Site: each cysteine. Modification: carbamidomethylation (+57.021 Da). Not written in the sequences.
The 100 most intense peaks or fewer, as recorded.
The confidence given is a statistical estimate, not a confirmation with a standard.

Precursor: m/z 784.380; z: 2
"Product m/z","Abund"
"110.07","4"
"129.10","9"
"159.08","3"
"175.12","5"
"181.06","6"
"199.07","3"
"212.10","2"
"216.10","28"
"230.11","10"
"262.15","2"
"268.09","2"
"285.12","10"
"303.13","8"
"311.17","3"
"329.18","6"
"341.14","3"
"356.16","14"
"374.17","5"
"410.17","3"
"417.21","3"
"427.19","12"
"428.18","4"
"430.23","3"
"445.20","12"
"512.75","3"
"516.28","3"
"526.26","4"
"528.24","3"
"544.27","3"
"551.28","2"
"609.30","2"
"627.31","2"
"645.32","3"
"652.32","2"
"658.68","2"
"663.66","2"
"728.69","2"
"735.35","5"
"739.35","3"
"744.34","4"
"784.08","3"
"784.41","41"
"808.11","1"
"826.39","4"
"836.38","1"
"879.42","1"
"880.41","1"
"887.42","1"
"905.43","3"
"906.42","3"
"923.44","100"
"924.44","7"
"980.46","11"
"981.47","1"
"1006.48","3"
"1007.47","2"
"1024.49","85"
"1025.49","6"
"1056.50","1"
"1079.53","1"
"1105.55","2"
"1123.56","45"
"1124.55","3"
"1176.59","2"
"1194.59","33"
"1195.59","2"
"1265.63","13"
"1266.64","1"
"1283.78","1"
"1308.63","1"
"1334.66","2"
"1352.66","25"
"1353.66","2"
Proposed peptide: SQSAAVTPSSTTSSTR (prob. 0.99)
PTMs: none | Molecular formula: C61H106N20O28 | Source protein: Proteasomal ubiquitin receptor ADRM1 (ADRM1, Q16186) | Protein positions: 211-226 | Organism: Homo sapiens | Order not shown by the fragments: S1-Q2, T12-T15
Peak labels:
mz,ion
159.08,int(SA)
175.12,y1
199.07,b2-NH3
212.10,int(SAA-H2O)
216.10,b2
230.11,int(SAA)
285.12,b3-H2O
303.13,b3
329.18,int(SAAV)
356.16,b4-H2O
374.17,b4
417.21,a5
427.19,b5-H2O
428.18,b5-NH3
445.20,b5
512.75,y10 2+
516.28,a6
526.26,b6-H2O
544.27,b6
551.28,y5
627.31,b7-H2O
645.32,b7
652.32,y6
739.35,y7
826.39,y8
905.43,y9-H2O
906.42,y9-NH3
923.44,y9
924.44,y9 13C
1006.48,y10-H2O
1007.47,y10-NH3
1024.49,y10
1025.49,y10 13C
1105.55,y11-H2O
1123.56,y11
1124.55,y11 13C
1176.59,y12-H2O
1194.59,y12
1195.59,y12 13C
1265.63,y13
1266.64,y13 13C
1334.66,y14-H2O
1352.66,y14
1353.66,y14 13C

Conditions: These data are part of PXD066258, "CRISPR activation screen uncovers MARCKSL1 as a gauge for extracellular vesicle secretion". Species sampled: Homo sapiens. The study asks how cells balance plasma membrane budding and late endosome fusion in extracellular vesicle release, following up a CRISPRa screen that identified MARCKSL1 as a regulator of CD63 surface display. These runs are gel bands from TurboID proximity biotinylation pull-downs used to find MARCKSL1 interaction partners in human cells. TurboID streptavidin pull-down gel bands; reduction, alkylation, in-gel trypsin digestion. Enzyme used for proteolysis: trypsin. Spectra were acquired by HCD fragmentation.